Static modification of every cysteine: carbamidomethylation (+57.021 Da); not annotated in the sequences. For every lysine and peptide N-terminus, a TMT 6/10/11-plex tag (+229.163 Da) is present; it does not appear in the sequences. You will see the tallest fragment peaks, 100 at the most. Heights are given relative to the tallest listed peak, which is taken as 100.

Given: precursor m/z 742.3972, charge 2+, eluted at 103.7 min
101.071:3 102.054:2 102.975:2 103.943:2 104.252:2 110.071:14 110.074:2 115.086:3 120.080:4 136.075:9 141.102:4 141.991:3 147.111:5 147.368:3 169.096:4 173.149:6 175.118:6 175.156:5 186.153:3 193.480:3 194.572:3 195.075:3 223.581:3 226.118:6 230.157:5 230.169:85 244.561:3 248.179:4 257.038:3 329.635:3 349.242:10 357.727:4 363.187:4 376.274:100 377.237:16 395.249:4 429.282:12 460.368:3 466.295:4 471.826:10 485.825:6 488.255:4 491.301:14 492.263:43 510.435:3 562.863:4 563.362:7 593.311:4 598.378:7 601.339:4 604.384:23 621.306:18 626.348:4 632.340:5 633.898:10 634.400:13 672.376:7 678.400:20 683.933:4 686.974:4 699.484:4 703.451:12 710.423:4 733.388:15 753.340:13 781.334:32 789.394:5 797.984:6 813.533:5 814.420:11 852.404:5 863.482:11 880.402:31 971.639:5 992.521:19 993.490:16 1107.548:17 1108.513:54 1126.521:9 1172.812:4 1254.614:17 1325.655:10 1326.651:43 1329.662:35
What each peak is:
mz,ion
376.27,y1 +K
491.30,y2 +D
604.38,y3 +L
703.45,y4 +V
863.48,y5 +C
992.52,y6 +E
1107.55,y7 +D
377.24,b1 +F
492.26,b2 +D
621.31,b3 +E
781.33,b4 +C
880.40,b5 +V
993.49,b6 +L
1108.51,b7 +D
488.26,y6-17^2
349.24,a1
593.31,a3
753.34,a4
852.40,a5
733.39,p-18^2
102.05,immonium E
120.08,immonium F
230.17,whole tag
Putative IDs:
- FDECVLDK, 99%
Calculated monoisotopic mass: 1482.7794 Da
Precursor mass error: +0.3 ppm
Share of listed intensity explained: 57%
Bond coverage: 7 of 7
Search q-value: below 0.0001
From protein: NADH dehydrogenase [ubiquinone] 1 alpha subcomplex subunit 8 (NDUFA8, A0ABI7XNX8)
Protein positions: 204-211
Taxon: Felis catus
Order not fixed by the main ion series: none

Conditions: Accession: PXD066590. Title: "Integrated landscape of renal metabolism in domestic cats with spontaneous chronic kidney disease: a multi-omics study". The sample derives from Felis catus. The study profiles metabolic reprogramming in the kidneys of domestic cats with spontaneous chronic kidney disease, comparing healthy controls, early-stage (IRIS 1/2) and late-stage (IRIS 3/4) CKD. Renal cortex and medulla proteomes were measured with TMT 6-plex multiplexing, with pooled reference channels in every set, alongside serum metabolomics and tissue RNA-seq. Sample conditions: material: kidney cortex. Digestion protease: trypsin. Instrument used: Orbitrap Fusion Lumos.